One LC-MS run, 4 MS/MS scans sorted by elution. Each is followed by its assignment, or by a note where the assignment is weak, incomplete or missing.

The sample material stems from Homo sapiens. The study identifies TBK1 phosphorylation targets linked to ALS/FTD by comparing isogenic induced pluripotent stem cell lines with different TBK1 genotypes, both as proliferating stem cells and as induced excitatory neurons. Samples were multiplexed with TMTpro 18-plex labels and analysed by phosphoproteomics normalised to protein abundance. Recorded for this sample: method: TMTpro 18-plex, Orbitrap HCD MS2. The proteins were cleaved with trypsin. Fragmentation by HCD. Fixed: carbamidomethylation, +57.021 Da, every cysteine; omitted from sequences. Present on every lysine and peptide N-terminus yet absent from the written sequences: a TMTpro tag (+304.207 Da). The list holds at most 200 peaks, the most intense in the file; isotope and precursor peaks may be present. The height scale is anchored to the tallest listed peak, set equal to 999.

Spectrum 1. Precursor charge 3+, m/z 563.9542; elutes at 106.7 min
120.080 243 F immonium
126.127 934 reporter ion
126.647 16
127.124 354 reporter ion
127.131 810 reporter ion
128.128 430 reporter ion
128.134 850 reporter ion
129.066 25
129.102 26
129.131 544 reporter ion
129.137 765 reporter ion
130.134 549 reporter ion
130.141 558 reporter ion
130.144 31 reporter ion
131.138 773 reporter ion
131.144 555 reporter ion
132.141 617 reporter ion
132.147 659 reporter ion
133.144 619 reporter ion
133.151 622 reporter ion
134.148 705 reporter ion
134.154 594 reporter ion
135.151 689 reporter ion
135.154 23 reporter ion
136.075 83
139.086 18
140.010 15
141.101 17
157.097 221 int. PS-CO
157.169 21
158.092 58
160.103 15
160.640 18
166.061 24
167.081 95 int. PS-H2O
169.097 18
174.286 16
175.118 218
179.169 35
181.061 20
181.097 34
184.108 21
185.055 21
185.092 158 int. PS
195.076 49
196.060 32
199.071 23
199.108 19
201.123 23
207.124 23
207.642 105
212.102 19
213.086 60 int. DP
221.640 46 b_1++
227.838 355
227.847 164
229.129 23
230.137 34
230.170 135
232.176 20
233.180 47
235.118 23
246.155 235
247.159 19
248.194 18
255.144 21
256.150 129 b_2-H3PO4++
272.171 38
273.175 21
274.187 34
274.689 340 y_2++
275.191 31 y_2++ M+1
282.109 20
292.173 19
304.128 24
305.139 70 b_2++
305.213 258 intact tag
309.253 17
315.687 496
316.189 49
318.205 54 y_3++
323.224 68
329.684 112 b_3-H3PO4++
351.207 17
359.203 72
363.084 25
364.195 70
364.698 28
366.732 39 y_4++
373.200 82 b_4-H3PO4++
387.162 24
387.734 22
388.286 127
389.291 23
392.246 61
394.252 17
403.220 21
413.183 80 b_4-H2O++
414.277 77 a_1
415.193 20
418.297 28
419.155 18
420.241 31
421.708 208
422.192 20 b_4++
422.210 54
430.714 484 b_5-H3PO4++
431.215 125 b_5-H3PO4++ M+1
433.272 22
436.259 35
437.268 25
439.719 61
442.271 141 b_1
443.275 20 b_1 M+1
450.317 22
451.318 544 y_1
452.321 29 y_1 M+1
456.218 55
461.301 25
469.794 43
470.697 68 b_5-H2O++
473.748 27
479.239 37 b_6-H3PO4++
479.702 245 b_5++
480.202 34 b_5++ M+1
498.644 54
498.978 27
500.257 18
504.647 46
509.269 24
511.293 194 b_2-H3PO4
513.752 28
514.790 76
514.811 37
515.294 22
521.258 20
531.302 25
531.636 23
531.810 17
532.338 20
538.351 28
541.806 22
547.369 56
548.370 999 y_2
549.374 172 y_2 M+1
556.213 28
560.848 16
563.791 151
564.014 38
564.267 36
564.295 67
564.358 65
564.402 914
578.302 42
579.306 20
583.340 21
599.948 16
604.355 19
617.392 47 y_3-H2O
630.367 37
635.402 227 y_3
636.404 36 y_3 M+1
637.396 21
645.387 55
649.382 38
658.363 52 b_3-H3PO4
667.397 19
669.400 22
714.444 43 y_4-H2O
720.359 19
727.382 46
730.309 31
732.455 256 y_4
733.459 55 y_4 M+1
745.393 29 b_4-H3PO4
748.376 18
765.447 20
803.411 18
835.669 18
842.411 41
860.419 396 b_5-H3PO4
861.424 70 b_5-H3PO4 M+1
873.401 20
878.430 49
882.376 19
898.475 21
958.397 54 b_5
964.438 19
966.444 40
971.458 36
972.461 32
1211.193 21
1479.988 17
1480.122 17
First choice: HS(+79.97)FSDPSPK
Assignment confidence: 99%
Molecular formula: C60[13C]14H115N14[15N]4O24P | Mass error: -0.7 ppm | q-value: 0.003 | Peptide ends: one end was not made by the enzyme

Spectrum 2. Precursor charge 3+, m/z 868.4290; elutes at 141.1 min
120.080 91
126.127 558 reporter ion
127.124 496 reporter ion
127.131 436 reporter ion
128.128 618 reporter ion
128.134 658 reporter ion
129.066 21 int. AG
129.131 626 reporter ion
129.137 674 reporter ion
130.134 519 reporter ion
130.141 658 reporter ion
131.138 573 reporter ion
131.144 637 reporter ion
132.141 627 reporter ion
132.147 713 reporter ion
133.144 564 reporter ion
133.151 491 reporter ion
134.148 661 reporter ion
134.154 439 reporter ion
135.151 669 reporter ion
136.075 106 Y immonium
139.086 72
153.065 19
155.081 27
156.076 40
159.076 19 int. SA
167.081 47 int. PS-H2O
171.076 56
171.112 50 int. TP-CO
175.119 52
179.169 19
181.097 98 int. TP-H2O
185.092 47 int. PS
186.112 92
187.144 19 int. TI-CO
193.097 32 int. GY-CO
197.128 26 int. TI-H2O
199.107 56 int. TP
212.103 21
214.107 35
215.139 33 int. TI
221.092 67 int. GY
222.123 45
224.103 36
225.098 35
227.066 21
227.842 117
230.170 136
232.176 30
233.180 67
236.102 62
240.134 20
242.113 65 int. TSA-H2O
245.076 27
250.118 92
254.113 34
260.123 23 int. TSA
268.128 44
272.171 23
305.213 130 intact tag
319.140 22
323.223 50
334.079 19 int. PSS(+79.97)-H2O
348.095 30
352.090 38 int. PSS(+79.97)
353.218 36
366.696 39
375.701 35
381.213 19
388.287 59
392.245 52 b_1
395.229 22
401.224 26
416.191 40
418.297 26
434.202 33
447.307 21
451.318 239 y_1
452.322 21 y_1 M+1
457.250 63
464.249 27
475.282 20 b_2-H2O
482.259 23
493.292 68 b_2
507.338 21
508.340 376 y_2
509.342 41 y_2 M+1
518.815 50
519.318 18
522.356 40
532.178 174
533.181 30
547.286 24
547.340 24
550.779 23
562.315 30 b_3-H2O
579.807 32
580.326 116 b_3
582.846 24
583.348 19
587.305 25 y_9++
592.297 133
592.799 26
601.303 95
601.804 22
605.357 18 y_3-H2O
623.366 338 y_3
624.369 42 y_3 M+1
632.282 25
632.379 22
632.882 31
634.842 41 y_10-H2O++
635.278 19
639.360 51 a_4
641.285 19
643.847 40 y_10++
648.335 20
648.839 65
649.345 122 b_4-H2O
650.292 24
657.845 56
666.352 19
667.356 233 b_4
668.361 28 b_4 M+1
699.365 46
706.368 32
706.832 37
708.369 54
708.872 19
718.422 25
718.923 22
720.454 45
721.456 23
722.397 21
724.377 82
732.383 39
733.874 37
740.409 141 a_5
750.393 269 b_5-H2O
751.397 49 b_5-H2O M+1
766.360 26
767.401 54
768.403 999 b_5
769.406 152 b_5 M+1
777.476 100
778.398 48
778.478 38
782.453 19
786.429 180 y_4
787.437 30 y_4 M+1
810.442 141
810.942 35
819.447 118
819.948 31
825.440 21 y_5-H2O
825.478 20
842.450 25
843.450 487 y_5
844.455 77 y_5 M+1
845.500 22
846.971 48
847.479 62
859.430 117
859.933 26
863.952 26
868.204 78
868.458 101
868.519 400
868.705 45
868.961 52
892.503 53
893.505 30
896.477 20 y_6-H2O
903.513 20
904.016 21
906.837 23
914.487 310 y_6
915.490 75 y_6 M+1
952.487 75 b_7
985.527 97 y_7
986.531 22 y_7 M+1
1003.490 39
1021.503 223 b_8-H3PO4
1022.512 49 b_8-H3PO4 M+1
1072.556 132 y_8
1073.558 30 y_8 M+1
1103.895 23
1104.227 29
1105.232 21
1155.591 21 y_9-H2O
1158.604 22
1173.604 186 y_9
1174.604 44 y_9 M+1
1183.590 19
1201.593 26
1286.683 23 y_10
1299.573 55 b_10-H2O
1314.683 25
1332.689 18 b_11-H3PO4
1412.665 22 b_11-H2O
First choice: STSSTPSS(+79.97)PTITSAAGYDGK
Assignment confidence: 95%
Molecular formula: C95[13C]14H178N23[15N]4O43P | Mass error: -0.3 ppm | Protein: Transcription intermediary factor 1-alpha (TRIM24, O15164) | Peptide ends: one end was not made by the enzyme

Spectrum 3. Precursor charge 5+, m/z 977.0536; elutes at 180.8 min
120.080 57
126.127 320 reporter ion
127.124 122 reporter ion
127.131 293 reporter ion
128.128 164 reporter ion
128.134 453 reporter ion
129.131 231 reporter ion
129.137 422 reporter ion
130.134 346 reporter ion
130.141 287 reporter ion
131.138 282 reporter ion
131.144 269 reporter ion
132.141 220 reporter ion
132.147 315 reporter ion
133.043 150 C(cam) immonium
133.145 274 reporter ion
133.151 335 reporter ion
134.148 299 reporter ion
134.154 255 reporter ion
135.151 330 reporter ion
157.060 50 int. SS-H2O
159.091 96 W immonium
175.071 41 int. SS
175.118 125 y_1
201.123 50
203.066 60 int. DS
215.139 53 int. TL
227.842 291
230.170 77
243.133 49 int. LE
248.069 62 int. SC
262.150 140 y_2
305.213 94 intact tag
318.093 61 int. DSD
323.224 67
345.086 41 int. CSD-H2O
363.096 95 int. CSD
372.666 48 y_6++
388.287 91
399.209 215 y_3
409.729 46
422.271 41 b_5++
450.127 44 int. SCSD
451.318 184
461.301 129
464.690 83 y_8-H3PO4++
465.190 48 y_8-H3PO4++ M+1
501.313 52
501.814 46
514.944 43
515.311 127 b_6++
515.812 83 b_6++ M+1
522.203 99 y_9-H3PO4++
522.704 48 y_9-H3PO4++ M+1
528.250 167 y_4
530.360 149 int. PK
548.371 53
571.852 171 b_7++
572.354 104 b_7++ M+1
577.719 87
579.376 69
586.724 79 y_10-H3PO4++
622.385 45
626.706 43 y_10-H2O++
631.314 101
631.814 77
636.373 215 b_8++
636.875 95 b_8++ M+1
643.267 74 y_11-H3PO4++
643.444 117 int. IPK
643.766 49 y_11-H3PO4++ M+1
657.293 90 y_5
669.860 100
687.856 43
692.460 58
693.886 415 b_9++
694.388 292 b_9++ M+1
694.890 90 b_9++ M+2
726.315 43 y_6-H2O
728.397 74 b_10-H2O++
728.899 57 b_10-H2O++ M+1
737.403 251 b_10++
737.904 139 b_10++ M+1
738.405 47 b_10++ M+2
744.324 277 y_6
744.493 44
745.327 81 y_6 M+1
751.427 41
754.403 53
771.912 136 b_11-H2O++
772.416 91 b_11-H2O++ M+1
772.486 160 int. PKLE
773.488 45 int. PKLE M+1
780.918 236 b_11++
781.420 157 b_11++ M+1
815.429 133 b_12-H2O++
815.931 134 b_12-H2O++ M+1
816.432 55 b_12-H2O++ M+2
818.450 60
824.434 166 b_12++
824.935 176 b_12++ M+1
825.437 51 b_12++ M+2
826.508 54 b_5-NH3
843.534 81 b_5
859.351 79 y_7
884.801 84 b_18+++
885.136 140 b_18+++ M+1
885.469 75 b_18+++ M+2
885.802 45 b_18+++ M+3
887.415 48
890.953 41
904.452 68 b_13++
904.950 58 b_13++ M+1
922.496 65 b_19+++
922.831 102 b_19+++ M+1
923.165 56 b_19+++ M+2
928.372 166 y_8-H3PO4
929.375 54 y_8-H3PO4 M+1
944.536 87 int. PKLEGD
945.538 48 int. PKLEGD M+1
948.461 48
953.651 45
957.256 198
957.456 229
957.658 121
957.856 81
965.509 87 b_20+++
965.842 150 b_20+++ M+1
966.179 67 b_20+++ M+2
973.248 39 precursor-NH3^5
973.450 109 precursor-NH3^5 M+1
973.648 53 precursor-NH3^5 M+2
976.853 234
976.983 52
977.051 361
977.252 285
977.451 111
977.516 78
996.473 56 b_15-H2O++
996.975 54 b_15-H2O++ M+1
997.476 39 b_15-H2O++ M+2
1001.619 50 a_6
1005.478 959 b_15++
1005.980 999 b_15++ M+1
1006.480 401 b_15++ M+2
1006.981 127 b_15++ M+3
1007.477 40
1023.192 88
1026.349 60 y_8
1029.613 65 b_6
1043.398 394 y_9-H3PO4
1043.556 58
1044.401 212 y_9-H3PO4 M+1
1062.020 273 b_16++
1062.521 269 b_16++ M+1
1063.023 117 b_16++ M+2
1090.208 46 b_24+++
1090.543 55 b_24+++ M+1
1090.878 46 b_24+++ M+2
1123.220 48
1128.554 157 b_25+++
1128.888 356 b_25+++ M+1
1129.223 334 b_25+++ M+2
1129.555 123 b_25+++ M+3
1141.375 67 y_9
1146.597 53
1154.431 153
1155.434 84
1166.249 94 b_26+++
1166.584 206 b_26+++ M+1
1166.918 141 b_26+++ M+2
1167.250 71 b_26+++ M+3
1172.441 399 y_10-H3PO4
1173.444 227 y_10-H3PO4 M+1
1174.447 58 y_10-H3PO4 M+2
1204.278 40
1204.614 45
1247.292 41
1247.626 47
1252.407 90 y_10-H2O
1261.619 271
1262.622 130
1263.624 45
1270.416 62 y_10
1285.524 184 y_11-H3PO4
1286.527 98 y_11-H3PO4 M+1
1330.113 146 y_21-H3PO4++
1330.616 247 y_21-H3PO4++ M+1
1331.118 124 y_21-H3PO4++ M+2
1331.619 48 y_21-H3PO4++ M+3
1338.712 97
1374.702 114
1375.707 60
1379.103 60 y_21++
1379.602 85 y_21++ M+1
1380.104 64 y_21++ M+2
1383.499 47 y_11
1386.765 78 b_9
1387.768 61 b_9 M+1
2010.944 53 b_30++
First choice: RPTLAWLEDSSSCSDIPKLEGDSDDLLEDS(+79.97)DSEEHSR picked at isotope +2
Assignment confidence: 99%
Molecular formula: C188[13C]14H319N50[15N]4O81PS | Protein: Dual E2 ubiquitin-conjugating enzyme/E3 ubiquitin-protein ligase BIRC6 (BIRC6, Q9NR09)

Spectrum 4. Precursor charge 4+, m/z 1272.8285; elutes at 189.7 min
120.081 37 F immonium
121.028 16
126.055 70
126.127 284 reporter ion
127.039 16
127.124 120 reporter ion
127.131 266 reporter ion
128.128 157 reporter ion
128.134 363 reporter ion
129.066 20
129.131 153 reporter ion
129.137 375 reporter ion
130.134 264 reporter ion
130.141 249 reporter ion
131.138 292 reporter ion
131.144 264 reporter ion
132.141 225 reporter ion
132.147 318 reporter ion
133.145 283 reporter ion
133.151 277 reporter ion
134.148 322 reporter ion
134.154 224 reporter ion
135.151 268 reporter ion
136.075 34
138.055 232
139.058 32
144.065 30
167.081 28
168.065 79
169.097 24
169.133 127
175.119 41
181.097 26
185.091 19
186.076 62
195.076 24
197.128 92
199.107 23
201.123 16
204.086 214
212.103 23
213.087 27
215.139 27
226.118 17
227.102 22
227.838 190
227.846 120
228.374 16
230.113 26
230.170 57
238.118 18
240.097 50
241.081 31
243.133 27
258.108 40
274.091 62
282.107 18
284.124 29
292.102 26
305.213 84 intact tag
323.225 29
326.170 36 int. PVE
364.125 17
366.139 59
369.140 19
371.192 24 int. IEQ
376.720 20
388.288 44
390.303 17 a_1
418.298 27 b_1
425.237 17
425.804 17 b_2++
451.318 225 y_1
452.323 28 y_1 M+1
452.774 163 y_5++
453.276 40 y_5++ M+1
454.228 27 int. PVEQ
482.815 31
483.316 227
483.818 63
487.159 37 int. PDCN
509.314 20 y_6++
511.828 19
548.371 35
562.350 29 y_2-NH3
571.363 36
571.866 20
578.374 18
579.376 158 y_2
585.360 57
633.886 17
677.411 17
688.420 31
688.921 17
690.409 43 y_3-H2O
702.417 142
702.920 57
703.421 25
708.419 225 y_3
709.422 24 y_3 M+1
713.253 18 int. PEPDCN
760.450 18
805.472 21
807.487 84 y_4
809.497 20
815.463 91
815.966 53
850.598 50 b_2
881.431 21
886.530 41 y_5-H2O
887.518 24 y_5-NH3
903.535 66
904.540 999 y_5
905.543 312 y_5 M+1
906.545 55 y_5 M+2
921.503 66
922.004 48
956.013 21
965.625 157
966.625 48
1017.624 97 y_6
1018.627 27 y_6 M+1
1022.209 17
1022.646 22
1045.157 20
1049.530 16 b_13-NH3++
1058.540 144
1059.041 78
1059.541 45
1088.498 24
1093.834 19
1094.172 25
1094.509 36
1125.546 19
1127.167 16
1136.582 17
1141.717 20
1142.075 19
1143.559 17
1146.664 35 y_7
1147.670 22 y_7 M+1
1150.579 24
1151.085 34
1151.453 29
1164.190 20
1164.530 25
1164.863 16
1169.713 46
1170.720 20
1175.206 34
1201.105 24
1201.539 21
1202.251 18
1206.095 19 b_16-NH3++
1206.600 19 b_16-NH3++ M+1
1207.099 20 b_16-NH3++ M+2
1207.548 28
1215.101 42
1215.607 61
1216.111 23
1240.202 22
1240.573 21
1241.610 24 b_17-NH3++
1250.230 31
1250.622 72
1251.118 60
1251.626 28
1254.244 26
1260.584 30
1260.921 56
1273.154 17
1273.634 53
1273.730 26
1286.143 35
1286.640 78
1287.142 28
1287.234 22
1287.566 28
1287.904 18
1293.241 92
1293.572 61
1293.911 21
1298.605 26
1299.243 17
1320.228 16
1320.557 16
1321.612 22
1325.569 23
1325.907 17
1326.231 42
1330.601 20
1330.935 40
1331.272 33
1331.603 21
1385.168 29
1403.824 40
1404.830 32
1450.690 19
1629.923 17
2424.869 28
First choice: LKNGFPHPEPDCNPSEAAS(+79.97)EES(+79.97)NS(+79.97)EIEQEIPVEQK
Assignment confidence: 20%
Competing matches: LKNGFPHPEPDCNPS(+79.97)EAAS(+79.97)EES(+79.97)NSEIEQEIPVEQK, probability 20%; LKNGFPHPEPDCNPS(+79.97)EAAS(+79.97)EESNS(+79.97)EIEQEIPVEQK, probability 20%; LKNGFPHPEPDCNPS(+79.97)EAASEES(+79.97)NS(+79.97)EIEQEIPVEQK, probability 20%